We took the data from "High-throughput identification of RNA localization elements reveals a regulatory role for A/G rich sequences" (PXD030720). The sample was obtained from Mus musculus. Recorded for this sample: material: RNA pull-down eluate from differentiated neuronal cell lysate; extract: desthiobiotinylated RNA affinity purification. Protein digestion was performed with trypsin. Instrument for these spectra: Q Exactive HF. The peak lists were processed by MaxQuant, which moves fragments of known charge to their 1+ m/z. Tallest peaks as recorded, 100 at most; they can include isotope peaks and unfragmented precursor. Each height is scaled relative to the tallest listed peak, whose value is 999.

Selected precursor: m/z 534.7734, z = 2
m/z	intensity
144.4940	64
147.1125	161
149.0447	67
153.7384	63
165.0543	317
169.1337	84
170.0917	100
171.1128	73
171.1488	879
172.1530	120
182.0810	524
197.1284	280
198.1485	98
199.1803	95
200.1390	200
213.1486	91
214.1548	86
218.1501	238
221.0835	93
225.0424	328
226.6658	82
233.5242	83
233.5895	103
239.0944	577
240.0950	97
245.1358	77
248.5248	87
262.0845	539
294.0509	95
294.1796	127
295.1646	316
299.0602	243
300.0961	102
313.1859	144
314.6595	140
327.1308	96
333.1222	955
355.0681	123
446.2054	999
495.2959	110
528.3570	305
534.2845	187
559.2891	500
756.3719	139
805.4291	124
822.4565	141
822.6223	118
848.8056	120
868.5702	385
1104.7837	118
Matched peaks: y1 182.0810 | y2 295.1646 | b2 262.0845 | b3 333.1222 | b4 446.2054 | b5 559.2891 | b7-H2O 756.3719
Ranking:
* NM(ox)ALLSQLY (prob. 99%)
Mods: oxidation on M2
Theoretical neutral mass: 1067.5321 Da
Bonds covered: 6 of 8
Protein match: ELAV-like protein 1 (Elavl1, P70372)
Location: 192-200
Protein's organism: Mus musculus
Measured neutral mass: 1067.532 Da
Specificity: one end was not made by the enzyme
Order taken from the database: N1-M2, S6-Q7